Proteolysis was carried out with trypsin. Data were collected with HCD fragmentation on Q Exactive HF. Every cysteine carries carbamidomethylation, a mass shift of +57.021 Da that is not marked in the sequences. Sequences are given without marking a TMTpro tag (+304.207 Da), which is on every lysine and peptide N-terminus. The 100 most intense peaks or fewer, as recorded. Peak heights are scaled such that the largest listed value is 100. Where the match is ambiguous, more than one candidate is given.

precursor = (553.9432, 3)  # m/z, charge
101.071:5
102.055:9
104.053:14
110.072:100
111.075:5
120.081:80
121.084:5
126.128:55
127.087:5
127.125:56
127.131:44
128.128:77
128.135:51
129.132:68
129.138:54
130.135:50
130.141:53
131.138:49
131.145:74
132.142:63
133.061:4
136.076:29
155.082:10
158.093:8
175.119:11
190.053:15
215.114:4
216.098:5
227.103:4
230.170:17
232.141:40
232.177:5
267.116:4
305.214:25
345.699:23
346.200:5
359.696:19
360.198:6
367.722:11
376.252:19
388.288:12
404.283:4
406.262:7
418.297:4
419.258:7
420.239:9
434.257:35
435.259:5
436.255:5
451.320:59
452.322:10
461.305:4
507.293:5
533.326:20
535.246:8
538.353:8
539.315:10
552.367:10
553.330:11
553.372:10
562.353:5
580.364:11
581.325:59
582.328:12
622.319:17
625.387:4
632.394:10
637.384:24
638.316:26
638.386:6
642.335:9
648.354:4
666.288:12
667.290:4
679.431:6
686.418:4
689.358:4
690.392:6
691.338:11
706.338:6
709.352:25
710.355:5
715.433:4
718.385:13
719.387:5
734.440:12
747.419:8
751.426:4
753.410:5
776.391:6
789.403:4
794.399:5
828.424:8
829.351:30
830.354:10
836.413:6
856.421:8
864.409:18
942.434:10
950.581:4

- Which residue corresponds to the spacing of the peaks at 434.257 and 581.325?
  The residue matching the gap of 147.068 is phenylalanine (F), residue mass 147.068.

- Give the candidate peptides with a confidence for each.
  EFHIYMTSDGR
Match confidence: 0.99

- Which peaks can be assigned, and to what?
  y(1) (175.119), y(2) (232.141), y(5) (535.246), y(6) (666.288), y(7) (829.351), y(8) (942.434), b(1) (434.257), b(2) (581.325), b(3) (718.385), b(3) 2+ (359.696), y(1)-NH3 (158.093), y(2)-NH3 (215.114), a(1) (406.262), a(3) (690.392), immonium E (102.055), immonium M (104.053), immonium H (110.072), immonium F (120.081), immonium Y (136.076), whole tag (305.214), reporter ion (126.128), reporter ion (127.125), reporter ion (127.131), reporter ion (128.128), reporter ion (128.135), reporter ion (129.132), reporter ion (129.138), reporter ion (130.135), reporter ion (130.141), reporter ion (131.138), reporter ion (131.145), reporter ion (132.142), immonium H iso1 (111.075), immonium F iso1 (121.084), b(3) 2+ iso1 (360.198), b(1) iso1 (435.259), b(2) iso1 (582.328), y(6) iso1 (667.290), b(3) iso1 (719.387), y(7) iso1 (830.354)

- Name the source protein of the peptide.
  Aspartate aminotransferase, cytoplasmic isozyme 1 (ASP2, P46645), residues 369 to 379; the same sequence is also encoded elsewhere (other genes: 1).

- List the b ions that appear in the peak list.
  b1, b2 and b3.

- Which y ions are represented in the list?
  y1, y2, y5, y6, y7 and y8.